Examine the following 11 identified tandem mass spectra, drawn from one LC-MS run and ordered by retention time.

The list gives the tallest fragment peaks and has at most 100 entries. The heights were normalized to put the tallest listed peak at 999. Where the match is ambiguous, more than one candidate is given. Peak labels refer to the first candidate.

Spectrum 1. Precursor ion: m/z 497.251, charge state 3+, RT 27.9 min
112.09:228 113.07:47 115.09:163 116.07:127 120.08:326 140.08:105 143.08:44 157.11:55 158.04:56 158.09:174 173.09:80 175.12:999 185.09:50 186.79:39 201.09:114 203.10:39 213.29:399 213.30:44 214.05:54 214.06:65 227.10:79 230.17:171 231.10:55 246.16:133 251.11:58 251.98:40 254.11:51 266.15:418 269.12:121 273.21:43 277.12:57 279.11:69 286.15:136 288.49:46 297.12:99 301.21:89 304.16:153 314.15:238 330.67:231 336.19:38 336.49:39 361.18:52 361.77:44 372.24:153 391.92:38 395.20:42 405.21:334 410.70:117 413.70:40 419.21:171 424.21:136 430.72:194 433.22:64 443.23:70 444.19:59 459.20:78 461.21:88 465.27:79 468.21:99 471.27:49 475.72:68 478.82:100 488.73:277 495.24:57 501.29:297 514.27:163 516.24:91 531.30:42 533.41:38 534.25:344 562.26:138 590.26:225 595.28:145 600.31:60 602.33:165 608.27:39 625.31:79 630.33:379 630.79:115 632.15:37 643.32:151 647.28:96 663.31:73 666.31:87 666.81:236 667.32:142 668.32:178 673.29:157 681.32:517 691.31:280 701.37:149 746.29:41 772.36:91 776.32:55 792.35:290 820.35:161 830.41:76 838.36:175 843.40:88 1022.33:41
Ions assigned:
175.12  y(1)
304.16  y(2)
531.30  y(4)
266.15  y(4)^2
330.67  y(5)^2
395.20  y(6)^2
430.72  y(7)^2
495.24  y(8)^2
595.28  y(10)^2
301.21  b(1)
372.24  b(2)
501.29  b(3)
630.33  b(4)
701.37  b(5)
830.41  b(6)
157.11  y(1)-18
158.09  y(1)-17
286.15  y(2)-18
443.23  y(3)-17
514.27  y(4)-17
643.32  y(5)-17
772.36  y(6)-17
843.40  y(7)-17
273.21  a(1)
602.33  a(4)
112.09  Imm-R-17
230.17  whole tag
Best match: [+229.1629]-AAEEAEEARER - secure, 99%
PTMs: a TMT 6/10/11-plex tag on the N-terminus | Observed mass: 1488.731 Da | Stretches of unproven order: A8-R9

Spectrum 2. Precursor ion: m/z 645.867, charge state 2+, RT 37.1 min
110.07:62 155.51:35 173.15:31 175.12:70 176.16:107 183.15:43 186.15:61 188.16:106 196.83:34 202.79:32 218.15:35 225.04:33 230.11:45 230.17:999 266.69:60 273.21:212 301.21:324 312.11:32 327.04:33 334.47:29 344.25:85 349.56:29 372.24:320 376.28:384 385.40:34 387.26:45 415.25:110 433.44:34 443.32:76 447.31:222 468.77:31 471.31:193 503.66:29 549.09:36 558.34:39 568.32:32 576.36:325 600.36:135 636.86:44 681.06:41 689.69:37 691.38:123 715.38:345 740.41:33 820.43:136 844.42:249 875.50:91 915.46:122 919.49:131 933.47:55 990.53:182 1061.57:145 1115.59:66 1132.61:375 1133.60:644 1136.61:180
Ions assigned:
376.28  y(1)
447.31  y(2)
576.36  y(3)
691.38  y(4)
820.43  y(5)
919.49  y(6)
990.53  y(7)
301.21  b(1)
372.24  b(2)
471.31  b(3)
600.36  b(4)
715.38  b(5)
844.42  b(6)
915.46  b(7)
558.34  y(3)-18
273.21  a(1)
344.25  a(2)
443.32  a(3)
636.86  precursor-18^2
230.17  whole tag
Best match: [+229.1629]-AAVEDEAK[+229.1629] - secure, 99%
PTMs: a TMT 6/10/11-plex tag on the N-terminus and a TMT 6/10/11-plex tag on K8 | Observed mass: 1289.719 Da | Stretches of unproven order: none

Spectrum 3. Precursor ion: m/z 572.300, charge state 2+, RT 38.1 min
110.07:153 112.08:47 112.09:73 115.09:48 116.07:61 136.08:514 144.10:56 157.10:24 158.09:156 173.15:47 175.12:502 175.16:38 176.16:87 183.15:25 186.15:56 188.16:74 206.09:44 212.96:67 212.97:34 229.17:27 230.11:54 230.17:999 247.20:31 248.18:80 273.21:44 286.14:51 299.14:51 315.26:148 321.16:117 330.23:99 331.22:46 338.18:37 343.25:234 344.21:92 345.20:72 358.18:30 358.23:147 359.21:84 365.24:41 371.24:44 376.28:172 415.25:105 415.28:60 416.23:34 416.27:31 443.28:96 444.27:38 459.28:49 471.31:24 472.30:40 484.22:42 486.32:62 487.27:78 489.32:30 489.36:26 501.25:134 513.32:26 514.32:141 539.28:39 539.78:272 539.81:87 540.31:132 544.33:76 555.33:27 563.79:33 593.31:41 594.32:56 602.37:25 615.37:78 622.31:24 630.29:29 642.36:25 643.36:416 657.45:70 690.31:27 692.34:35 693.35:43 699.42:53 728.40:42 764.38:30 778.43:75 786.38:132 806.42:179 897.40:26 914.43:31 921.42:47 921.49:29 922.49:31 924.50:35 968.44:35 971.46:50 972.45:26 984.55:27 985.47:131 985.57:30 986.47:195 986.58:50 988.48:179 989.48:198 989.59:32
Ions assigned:
175.12  y(1)
338.18  y(2)
501.25  y(3)
630.29  y(4)
786.38  y(6)
358.23  b(1)
415.25  b(2)
514.32  b(3)
643.36  b(4)
806.42  b(5)
158.09  y(1)-17
321.16  y(2)-17
484.22  y(3)-17
330.23  a(1)
486.32  a(3)
615.37  a(4)
778.43  a(5)
563.79  precursor-17^2
286.14  internal GVE
112.09  Imm-R-17
136.08  Imm-Y
230.17  whole tag
Best match: [+229.1629]-QGVEYYR - secure, 99%
PTMs: a TMT 6/10/11-plex tag on the N-terminus | Observed mass: 1142.585 Da | Stretches of unproven order: none

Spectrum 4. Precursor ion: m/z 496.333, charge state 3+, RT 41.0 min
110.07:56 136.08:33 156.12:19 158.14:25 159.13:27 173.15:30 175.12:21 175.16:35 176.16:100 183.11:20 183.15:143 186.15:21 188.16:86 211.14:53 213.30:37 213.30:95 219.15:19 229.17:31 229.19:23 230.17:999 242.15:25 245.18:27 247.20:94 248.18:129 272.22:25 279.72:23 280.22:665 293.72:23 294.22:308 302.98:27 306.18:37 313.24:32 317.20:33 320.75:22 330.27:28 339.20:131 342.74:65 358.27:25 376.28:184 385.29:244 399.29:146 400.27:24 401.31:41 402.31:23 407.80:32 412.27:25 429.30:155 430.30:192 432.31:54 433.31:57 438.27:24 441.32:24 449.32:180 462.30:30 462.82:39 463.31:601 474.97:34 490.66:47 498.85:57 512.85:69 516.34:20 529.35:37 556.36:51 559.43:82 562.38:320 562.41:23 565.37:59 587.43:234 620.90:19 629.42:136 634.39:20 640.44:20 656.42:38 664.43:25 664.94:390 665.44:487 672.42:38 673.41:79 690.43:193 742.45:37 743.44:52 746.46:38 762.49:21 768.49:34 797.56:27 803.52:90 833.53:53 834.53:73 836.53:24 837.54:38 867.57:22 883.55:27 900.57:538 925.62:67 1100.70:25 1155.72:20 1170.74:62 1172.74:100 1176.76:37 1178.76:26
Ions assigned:
376.28  y(1)
463.31  y(2)
562.38  y(3)
690.43  y(4)
803.52  y(5)
900.57  y(6)
587.43  b(1)
294.22  b(1)^2
342.74  b(2)^2
797.56  b(3)
399.29  b(3)^2
925.62  b(4)
512.85  b(5)^2
556.36  b(6)^2
358.27  y(1)-18
672.42  y(4)-18
673.41  y(4)-17
883.55  y(6)-17
559.43  a(1)
490.66  precursor-17^3
339.20  internal PLQ
438.27  internal PLQV
230.17  whole tag
Best match: [+229.1629]-K[+229.1629]PLQVSK[+229.1629] - secure, 99%
PTMs: a TMT 6/10/11-plex tag on the N-terminus, a TMT 6/10/11-plex tag on K1 and a TMT 6/10/11-plex tag on K7 | Observed mass: 1485.977 Da | Stretches of unproven order: none

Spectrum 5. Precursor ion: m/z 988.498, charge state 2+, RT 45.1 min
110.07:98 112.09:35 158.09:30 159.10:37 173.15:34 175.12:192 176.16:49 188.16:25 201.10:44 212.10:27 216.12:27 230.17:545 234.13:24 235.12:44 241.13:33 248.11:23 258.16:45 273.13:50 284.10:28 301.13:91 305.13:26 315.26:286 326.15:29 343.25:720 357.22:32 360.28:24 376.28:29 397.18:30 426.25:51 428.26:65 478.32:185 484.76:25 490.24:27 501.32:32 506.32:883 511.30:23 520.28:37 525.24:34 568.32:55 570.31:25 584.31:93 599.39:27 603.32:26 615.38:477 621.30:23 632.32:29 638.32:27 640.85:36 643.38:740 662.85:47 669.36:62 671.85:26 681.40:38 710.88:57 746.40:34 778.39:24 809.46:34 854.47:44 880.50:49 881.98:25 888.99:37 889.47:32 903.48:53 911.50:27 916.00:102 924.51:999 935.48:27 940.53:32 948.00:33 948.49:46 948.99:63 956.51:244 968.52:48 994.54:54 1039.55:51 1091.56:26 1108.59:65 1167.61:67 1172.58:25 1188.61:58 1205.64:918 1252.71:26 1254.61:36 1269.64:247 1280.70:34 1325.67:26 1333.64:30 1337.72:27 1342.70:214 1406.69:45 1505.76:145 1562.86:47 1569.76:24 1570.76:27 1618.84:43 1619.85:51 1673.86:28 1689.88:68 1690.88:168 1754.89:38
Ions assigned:
175.12  y(1)
1333.64  y(12)
343.25  b(1)
506.32  b(2)
643.38  b(3)
854.47  b(5)
968.52  b(6)
1039.55  b(7)
520.28  b(7)^2
1167.61  b(8)
584.31  b(8)^2
1280.70  b(9)
640.85  b(9)^2
1337.72  b(10)
669.36  b(10)^2
778.39  b(12)^2
158.09  y(1)-17
258.16  y(2)-64
305.13  y(2)-17
357.22  y(3)-64
428.26  y(4)-64
632.32  y(6)-64
1172.58  y(11)-64
1269.64  y(12)-64
1406.69  y(13)-64
1569.76  y(14)-64
315.26  a(1)
478.32  a(2)
615.38  a(3)
940.53  a(6)
1252.71  a(9)
956.51  precursor-64^2
212.10  internal PN
235.12  internal HP
273.13  internal YH-28
301.13  internal YH
326.15  internal PNN
397.18  internal PNNA
525.24  internal PNNAQ
638.32  internal PNNAQL
110.07  Imm-H
112.09  Imm-R-17
230.17  whole tag
1570.76  y(14)-64 M+1
Best match: [+229.1629]-LYHPNNAQLGM[+15.9949]AVM[+15.9949]R - secure, 99%
PTMs: a TMT 6/10/11-plex tag on the N-terminus, oxidation on M11 and oxidation on M14 | Observed mass: 1974.981 Da | Stretches of unproven order: P4-N5, M11-A12, V13-M14

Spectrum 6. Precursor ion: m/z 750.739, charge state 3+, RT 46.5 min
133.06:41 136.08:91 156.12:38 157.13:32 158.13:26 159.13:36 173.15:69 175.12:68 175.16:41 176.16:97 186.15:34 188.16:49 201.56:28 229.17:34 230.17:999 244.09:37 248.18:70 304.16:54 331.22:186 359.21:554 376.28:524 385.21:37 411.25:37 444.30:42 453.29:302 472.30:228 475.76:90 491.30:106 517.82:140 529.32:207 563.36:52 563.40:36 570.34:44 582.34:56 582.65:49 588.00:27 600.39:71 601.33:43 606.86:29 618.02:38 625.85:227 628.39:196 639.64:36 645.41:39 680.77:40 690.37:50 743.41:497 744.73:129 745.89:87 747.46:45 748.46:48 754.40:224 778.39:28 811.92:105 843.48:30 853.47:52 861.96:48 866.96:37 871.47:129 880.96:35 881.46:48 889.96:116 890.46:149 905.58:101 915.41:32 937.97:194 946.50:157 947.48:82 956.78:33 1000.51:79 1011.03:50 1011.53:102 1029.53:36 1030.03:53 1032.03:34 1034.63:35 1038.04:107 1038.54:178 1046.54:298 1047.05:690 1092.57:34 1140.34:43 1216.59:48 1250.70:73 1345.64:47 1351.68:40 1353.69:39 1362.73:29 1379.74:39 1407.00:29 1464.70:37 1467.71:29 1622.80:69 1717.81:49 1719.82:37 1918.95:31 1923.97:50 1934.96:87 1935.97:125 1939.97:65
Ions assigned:
376.28  y(1)
491.30  y(2)
905.58  y(4)
453.29  y(4)^2
1034.63  y(5)
517.82  y(5)^2
582.34  y(6)^2
1250.70  y(7)
625.85  y(7)^2
1379.74  y(8)
690.37  y(8)^2
754.40  y(9)^2
811.92  y(10)^2
889.96  y(12)^2
946.50  y(13)^2
359.21  b(1)
472.30  b(2)
529.32  b(3)
628.39  b(4)
743.41  b(5)
871.47  b(6)
1000.51  b(7)
1216.59  b(9)
1345.64  b(10)
937.97  b(13)^2
745.89  y(9)-17^2
880.96  y(12)-18^2
853.47  b(6)-18
331.22  a(1)
444.30  a(2)
600.39  a(4)
843.48  a(6)
744.73  precursor-18^3
244.09  internal DQ
385.21  internal LGVD
230.17  whole tag
881.46  y(12)-18^2 M+1
890.46  y(12)^2 M+1
Best match: [+229.1629]-ELGVDQESEEGK[+229.1629]DK[+229.1629] - secure, 99%
PTMs: a TMT 6/10/11-plex tag on the N-terminus, a TMT 6/10/11-plex tag on K12 and a TMT 6/10/11-plex tag on K14 | Observed mass: 2249.195 Da | Stretches of unproven order: G11-K12

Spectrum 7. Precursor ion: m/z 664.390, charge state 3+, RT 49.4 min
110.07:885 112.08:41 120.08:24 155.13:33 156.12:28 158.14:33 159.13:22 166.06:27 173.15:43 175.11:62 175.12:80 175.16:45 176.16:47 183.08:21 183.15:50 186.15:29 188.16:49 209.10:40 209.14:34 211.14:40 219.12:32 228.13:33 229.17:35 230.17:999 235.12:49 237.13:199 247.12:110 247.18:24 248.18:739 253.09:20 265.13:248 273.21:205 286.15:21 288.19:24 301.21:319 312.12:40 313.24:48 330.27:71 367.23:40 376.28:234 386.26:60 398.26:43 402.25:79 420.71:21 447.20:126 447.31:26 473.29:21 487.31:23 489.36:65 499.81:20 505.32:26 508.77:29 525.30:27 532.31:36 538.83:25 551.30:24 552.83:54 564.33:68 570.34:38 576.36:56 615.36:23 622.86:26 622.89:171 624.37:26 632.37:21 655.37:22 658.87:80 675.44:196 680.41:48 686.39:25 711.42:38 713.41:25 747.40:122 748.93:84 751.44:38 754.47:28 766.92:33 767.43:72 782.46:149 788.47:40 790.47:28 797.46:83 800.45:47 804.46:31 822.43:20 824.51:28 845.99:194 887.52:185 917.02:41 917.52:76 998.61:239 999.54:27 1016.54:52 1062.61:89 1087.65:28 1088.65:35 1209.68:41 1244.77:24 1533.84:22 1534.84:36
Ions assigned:
376.28  y(1)
489.36  y(2)
675.44  y(3)
790.47  y(4)
887.52  y(5)
1244.77  y(6)
622.89  y(6)^2
680.41  y(7)^2
748.93  y(8)^2
797.46  y(9)^2
845.99  y(10)^2
564.33  y(10)^3
301.21  b(1)
398.26  b(2)
632.37  b(4)
747.40  b(5)
552.83  b(6)^2
658.87  b(8)^2
273.21  a(1)
447.20  internal PPHD
570.34  internal DK[+229.1629]P
804.46  internal PPHDK[+229.1629]
110.07  Imm-H
230.17  whole tag
Best match: [+229.1629]-APPHDK[+229.1629]PDWLK[+229.1629] - secure, 99%
PTMs: a TMT 6/10/11-plex tag on the N-terminus, a TMT 6/10/11-plex tag on K6 and a TMT 6/10/11-plex tag on K11 | Observed mass: 1990.148 Da | Stretches of unproven order: none

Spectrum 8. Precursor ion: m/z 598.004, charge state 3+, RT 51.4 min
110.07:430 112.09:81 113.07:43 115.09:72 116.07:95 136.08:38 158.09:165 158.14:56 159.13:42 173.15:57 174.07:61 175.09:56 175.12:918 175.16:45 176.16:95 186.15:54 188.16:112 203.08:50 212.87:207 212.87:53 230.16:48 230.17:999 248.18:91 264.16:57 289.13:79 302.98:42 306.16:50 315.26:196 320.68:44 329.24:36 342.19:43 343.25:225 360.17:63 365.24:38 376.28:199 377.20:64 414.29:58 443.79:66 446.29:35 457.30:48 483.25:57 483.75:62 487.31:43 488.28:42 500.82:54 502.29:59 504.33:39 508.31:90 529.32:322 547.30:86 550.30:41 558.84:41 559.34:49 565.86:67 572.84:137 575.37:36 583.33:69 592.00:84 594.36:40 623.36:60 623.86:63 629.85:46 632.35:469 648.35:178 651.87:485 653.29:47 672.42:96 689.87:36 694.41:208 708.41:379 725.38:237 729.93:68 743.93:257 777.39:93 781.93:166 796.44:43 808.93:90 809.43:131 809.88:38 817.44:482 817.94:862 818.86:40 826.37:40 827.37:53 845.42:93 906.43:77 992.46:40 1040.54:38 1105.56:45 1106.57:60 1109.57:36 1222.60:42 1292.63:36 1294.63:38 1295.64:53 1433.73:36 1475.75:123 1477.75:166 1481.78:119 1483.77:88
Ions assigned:
175.12  y(1)
306.16  y(2)
377.20  y(3)
547.30  y(5)
648.35  y(6)
777.39  y(7)
906.43  y(8)
632.35  y(9)^2
689.87  y(10)^2
725.38  y(11)^2
343.25  b(1)
414.29  b(2)
529.32  b(3)
443.79  b(4)^2
508.31  b(5)^2
572.84  b(6)^2
623.36  b(7)^2
651.87  b(8)^2
708.41  b(9)^2
743.93  b(10)^2
158.09  y(1)-17
289.13  y(2)-17
360.17  y(3)-17
315.26  a(1)
592.00  precursor-18^3
175.09  internal AM-28
203.08  internal AM
487.31  internal K[+229.1629]E
112.09  Imm-R-17
230.17  whole tag
623.86  b(7)^2 M+1
Best match: [+229.1629]-LADK[+229.1629]EETGIAMR - secure, 99%
PTMs: a TMT 6/10/11-plex tag on the N-terminus and a TMT 6/10/11-plex tag on K4 | Observed mass: 1790.990 Da | Stretches of unproven order: none

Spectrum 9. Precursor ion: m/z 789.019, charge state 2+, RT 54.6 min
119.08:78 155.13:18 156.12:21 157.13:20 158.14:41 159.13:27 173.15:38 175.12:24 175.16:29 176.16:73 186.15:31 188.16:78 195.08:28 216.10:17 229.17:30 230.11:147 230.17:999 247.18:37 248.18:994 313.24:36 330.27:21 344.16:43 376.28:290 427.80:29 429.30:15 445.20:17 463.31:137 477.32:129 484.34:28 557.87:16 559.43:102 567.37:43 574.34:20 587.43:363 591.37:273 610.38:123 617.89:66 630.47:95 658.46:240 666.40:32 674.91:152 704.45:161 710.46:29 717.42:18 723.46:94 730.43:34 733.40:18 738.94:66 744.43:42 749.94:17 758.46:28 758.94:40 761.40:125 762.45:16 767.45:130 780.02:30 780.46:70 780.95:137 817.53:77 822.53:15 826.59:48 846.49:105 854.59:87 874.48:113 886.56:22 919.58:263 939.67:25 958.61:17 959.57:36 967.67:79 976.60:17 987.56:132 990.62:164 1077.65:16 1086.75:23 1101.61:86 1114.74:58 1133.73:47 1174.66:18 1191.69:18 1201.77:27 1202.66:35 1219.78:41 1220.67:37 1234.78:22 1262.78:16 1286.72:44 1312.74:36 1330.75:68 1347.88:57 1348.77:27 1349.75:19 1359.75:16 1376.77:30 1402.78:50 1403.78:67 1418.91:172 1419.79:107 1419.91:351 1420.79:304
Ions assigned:
376.28  y(1)
463.31  y(2)
610.38  y(3)
723.46  y(4)
822.53  y(5)
919.58  y(6)
990.62  y(7)
587.43  b(1)
658.46  b(2)
854.59  b(4)
427.80  b(4)^2
967.67  b(5)
484.34  b(5)^2
1114.74  b(6)
557.87  b(6)^2
1201.77  b(7)
559.43  a(1)
630.47  a(2)
826.59  a(4)
939.67  a(5)
1086.75  a(6)
780.02  precursor-18^2
230.17  whole tag
Best match: [+229.1629]-K[+229.1629]APVLFSK[+229.1629] - secure, 99%
PTMs: a TMT 6/10/11-plex tag on the N-terminus, a TMT 6/10/11-plex tag on K1 and a TMT 6/10/11-plex tag on K8 | Observed mass: 1576.023 Da | Stretches of unproven order: none

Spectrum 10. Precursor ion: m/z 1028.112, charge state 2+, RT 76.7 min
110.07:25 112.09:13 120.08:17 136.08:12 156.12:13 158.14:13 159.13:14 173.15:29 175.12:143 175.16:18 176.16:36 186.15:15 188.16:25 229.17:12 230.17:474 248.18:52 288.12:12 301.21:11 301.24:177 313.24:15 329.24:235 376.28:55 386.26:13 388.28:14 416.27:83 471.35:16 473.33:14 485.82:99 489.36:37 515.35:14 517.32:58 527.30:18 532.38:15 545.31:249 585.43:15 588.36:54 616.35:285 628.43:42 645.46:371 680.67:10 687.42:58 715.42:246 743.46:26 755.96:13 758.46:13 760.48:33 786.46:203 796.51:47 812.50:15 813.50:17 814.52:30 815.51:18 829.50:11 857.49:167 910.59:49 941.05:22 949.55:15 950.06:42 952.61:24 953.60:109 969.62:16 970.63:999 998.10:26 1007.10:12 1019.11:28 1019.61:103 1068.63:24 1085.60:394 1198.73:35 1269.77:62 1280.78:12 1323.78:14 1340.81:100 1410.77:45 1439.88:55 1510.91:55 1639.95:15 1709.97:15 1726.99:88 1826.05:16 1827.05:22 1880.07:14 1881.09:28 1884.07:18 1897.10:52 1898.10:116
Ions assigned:
175.12  y(1)
532.38  y(2)
645.46  y(3)
760.48  y(4)
970.63  y(6)
1198.73  y(8)
1269.77  y(9)
1340.81  y(10)
1439.88  y(11)
1510.91  y(12)
755.96  y(12)^2
1639.95  y(13)
1726.99  y(14)
329.24  b(1)
416.27  b(2)
545.31  b(3)
616.35  b(4)
715.42  b(5)
786.46  b(6)
857.49  b(7)
1085.60  b(9)
1410.77  b(12)
941.05  b(14)^2
515.35  y(2)-17
628.43  y(3)-17
743.46  y(4)-17
952.61  y(6)-18
953.60  y(6)-17
1068.63  y(7)-17
1323.78  y(10)-17
1709.97  y(14)-17
527.30  b(3)-18
301.24  a(1)
388.28  a(2)
517.32  a(3)
588.36  a(4)
687.42  a(5)
758.46  a(6)
829.50  a(7)
1019.11  precursor-18^2
1019.61  precursor-17^2
288.12  internal SEA
471.35  internal LK[+229.1629]
796.51  internal PIDLK[+229.1629]
112.09  Imm-R-17
230.17  whole tag
Best match: [+229.1629]-VSEAVAALDPIDLK[+229.1629]R - secure, 99%
PTMs: a TMT 6/10/11-plex tag on the N-terminus and a TMT 6/10/11-plex tag on K14 | Observed mass: 2054.209 Da | Stretches of unproven order: L8-D9, P10-I11

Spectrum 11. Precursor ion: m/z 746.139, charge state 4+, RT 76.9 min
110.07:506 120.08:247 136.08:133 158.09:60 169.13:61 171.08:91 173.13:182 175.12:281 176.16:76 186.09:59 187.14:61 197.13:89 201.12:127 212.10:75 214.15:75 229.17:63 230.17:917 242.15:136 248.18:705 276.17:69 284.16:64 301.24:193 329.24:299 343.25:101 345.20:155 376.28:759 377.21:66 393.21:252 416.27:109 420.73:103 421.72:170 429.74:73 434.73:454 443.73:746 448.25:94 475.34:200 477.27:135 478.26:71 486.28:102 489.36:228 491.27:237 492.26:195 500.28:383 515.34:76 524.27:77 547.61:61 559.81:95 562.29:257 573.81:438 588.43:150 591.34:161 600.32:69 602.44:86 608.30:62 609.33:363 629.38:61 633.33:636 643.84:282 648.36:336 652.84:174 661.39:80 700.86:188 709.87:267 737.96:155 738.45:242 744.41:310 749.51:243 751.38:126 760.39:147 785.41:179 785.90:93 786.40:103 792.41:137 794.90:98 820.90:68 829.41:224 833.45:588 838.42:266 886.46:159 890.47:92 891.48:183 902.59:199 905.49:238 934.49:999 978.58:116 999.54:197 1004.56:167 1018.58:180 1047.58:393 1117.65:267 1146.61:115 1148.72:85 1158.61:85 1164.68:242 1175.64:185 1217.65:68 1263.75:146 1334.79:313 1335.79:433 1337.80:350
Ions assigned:
175.12  y(1)
276.17  y(2)
377.21  y(3)
448.25  y(4)
562.29  y(5)
633.33  y(6)
833.45  y(8)
934.49  y(9)
1047.58  y(10)
1175.64  y(11)
648.36  b(4)
785.41  b(5)
393.21  b(5)^2
886.46  b(6)
443.73  b(6)^2
999.54  b(7)
500.28  b(7)^2
1146.61  b(8)
573.81  b(8)^2
1217.65  b(9)
609.33  b(9)^2
652.84  b(10)^2
709.87  b(11)^2
760.39  b(12)^2
158.09  y(1)-17
1158.61  y(11)-17
434.73  b(6)-18^2
491.27  b(7)-18^2
600.32  b(9)-18^2
643.84  b(10)-18^2
700.86  b(11)-18^2
751.38  b(12)-18^2
794.90  b(13)-18^2
838.42  b(14)-18^2
173.13  internal SL-28
186.09  internal AN
201.12  internal SL
214.15  internal LQ-28
242.15  internal LQ
110.07  Imm-H
120.08  Imm-F
230.17  whole tag
Best match: [+229.1629]-FAAEHTIFASNTSSLQITSIANATTR - secure, 99%
PTMs: a TMT 6/10/11-plex tag on the N-terminus | Observed mass: 2980.527 Da | Stretches of unproven order: F1-E4, S13-L15, S19-I20
Probably mixed in: [+229.1629]-VSVNDFIIK[+229.1629] (2+), giving y(1) 376.28, b(2) 416.27, y(2) 489.36, b(3) 515.34, y(3) 602.44, b(4) 629.38, b(5) 744.41, y(4) 749.51, b(6) 891.48, y(6) 978.58, b(7) 1004.56, b(8) 1117.65, y(8) 1164.68

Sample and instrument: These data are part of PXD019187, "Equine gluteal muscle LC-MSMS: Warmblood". In terms of species, the sample is from Equus caballus. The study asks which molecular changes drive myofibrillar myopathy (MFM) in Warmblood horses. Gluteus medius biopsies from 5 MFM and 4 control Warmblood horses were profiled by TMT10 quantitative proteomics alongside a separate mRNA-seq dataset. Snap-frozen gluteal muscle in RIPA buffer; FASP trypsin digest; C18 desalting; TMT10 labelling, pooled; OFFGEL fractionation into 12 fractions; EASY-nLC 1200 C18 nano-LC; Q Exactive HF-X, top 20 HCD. The proteins underwent trypsin digestion.